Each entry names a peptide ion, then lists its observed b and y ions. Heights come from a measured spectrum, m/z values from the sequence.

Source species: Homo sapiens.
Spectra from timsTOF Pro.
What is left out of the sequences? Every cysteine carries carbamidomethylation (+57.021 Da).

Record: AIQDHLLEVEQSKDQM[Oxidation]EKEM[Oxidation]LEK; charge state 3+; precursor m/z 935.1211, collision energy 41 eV
BEGIN PEAKS
276.155 Th / 38 [y2]
389.239 Th / 78 [y3]
536.275 Th / 9 [y4]
565.273 Th / 57 [b5]
599.278 Th / 33 [y9²⁺]
656.792 Th / 39 [y10²⁺]
665.317 Th / 100 [y5]
678.357 Th / 22 [b6]
720.839 Th / 41 [y11²⁺]
791.441 Th / 52 [b7]
803.907 Th / 71 [b14²⁺]
828.384 Th / 60 [y13²⁺]
867.936 Th / 53 [b15²⁺]
920.484 Th / 21 [b8]
941.454 Th / 36 [b16²⁺]
942.440 Th / 69 [y15²⁺]
1005.975 Th / 45 [b17²⁺]
1019.552 Th / 19 [b9]
1063.503 Th / 27 [y17²⁺]
1069.490 Th / 21 [y8]
1070.023 Th / 71 [b18²⁺]
1120.045 Th / 39 [y18²⁺]
1148.595 Th / 21 [b10]
1188.575 Th / 36 [y19²⁺]
1208.062 Th / 32 [b20²⁺]
1246.088 Th / 62 [y20²⁺]
1310.117 Th / 24 [y21²⁺]
1312.576 Th / 34 [y10]
END PEAKS

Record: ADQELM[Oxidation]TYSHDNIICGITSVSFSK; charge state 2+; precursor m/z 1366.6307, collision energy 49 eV
BEGIN PEAKS
381.213 Th / 52 [y3]
468.245 Th / 100 [y4]
654.346 Th / 59 [y6]
755.393 Th / 54 [y7]
1085.530 Th / 83 [y10]
1311.698 Th / 11 [y12]
END PEAKS

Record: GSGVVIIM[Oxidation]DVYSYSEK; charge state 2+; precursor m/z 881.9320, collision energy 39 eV
BEGIN PEAKS
301.151 Th / 74 [b4]
363.187 Th / 56 [y3]
400.219 Th / 100 [b5]
513.303 Th / 59 [b6]
526.251 Th / 56 [y4]
613.283 Th / 39 [y5]
626.387 Th / 15 [b7]
773.423 Th / 92 [b8]
776.346 Th / 61 [y6]
875.415 Th / 68 [y7]
987.518 Th / 36 [b10]
990.441 Th / 56 [y8]
1137.477 Th / 36 [y9]
END PEAKS

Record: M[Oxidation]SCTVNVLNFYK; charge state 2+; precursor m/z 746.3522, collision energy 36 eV
BEGIN PEAKS
235.075 Th / 89 [b2]
310.176 Th / 61 [y2]
395.105 Th / 52 [b3]
457.245 Th / 26 [y3]
496.153 Th / 27 [b4]
571.287 Th / 100 [y4]
684.372 Th / 73 [y5]
783.440 Th / 32 [y6]
808.333 Th / 46 [b7]
897.483 Th / 60 [y7]
996.551 Th / 12 [y8]
1035.460 Th / 26 [b9]
1097.599 Th / 80 [y9]
1182.528 Th / 26 [b10]
1257.630 Th / 35 [y10]
1344.662 Th / 14 [y11]
END PEAKS

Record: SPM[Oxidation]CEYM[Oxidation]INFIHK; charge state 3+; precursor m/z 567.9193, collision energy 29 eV
BEGIN PEAKS
284.172 Th / 86 [y2]
329.687 Th / 39 [y5²⁺]
397.256 Th / 61 [y3]
459.747 Th / 48 [y7²⁺]
492.158 Th / 100 [b4]
541.279 Th / 30 [y8²⁺]
544.324 Th / 56 [y4]
621.201 Th / 48 [b5]
658.367 Th / 60 [y5]
759.333 Th / 59 [y11²⁺]
771.451 Th / 36 [y6]
784.264 Th / 79 [b6]
918.487 Th / 75 [y7]
931.299 Th / 29 [b7]
1044.384 Th / 27 [b8]
1210.593 Th / 45 [y9]
1305.495 Th / 12 [b10]
END PEAKS

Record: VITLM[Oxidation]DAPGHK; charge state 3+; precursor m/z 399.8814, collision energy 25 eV
BEGIN PEAKS
284.172 Th / 25 [y2]
314.207 Th / 25 [b3]
341.193 Th / 36 [y3]
386.176 Th / 52 [y7²⁺]
427.292 Th / 14 [b4]
438.246 Th / 81 [y4]
442.718 Th / 38 [y8²⁺]
493.242 Th / 40 [y9²⁺]
509.283 Th / 36 [y5]
624.310 Th / 100 [y6]
771.345 Th / 25 [y7]
884.429 Th / 34 [y8]
985.477 Th / 25 [y9]
END PEAKS

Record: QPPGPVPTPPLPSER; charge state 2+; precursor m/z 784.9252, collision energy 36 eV
BEGIN PEAKS
391.194 Th / 63 [y3]
488.246 Th / 63 [y4]
576.314 Th / 64 [b6]
673.367 Th / 28 [b7]
698.383 Th / 58 [y6]
795.436 Th / 100 [y7]
896.484 Th / 23 [y8]
993.536 Th / 62 [y9]
1081.604 Th / 24 [b11]
1092.605 Th / 44 [y10]
1189.658 Th / 24 [y11]
1246.679 Th / 23 [y12]
1343.732 Th / 29 [y13]
END PEAKS

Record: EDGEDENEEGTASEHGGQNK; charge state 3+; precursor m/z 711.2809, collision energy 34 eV
BEGIN PEAKS
245.077 Th / 51 [b2]
261.156 Th / 72 [y2]
302.098 Th / 69 [b3]
320.662 Th / 82 [y6²⁺]
428.699 Th / 49 [y8²⁺]
431.141 Th / 24 [b4]
446.236 Th / 36 [y4]
464.218 Th / 76 [y9²⁺]
503.257 Th / 17 [y5]
514.741 Th / 50 [y10²⁺]
543.252 Th / 54 [y11²⁺]
546.168 Th / 35 [b5]
607.773 Th / 57 [y12²⁺]
640.316 Th / 50 [y6]
672.295 Th / 100 [y13²⁺]
729.316 Th / 83 [y14²⁺]
769.359 Th / 9 [y7]
789.253 Th / 26 [b7]
793.838 Th / 76 [y15²⁺]
851.351 Th / 52 [y16²⁺]
856.391 Th / 34 [y8]
918.296 Th / 32 [b8]
927.428 Th / 8 [y9]
944.383 Th / 55 [y18²⁺]
993.365 Th / 17 [b19²⁺]
1001.896 Th / 37 [y19²⁺]
1085.497 Th / 8 [y11]
1214.540 Th / 9 [y12]
1343.582 Th / 36 [y13]
END PEAKS